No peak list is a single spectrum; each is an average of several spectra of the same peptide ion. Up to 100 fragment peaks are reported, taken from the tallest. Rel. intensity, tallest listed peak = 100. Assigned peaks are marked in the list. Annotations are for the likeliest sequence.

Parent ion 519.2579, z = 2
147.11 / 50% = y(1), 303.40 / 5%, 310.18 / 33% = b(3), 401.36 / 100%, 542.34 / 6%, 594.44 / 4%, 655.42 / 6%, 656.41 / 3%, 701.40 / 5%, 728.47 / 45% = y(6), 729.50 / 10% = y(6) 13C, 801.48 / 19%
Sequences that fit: {"TAHAM[+15.9949]YSLK": "90%"}
Mods: oxidation on M5
Formula: C45H72N12O14S
Monoisotopic mass: 1036.5012 Da
Stretches of unproven order: T1-H3, A4-L8

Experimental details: Sample source (organism): Zea mays. The fragments were produced by HCD. Fragment tolerance: 0.5 m/z.